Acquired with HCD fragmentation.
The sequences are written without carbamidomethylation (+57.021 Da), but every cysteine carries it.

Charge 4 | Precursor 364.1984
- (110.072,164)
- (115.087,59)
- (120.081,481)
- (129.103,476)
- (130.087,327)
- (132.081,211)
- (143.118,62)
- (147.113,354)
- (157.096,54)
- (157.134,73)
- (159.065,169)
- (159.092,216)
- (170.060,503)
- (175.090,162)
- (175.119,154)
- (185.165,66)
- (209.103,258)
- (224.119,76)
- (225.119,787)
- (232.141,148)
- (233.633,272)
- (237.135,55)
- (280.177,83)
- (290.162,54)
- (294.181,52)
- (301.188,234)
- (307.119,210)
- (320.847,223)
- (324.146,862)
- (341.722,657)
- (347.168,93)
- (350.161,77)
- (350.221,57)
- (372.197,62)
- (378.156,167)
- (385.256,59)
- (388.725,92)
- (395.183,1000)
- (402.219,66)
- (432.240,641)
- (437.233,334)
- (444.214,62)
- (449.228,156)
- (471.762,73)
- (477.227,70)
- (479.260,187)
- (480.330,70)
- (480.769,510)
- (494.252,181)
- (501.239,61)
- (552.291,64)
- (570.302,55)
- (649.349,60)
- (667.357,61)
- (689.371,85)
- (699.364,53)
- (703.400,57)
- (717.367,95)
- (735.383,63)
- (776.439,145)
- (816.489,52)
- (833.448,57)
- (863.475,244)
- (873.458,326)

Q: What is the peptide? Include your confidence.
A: WHAVPSQRPTFK (99%)

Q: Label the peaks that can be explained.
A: 110.072 = immonium H, 120.081 = immonium F, 129.103 = y(1)-H2O, 130.087 = y(1)-NH3, 147.113 = y(1), 159.092 = immonium W, 209.103 = internal HA, 294.181 = y(2), 320.847 = y(8)^3, 324.146 = b(2), 372.197 = internal SQR, 388.725 = y(6)^2, 395.183 = b(3), 432.240 = y(7)^2, 471.762 = y(8)-H2O^2, 480.769 = y(8)^2, 494.252 = b(4), 667.357 = internal PSQRPT, 776.439 = y(6), 863.475 = y(7)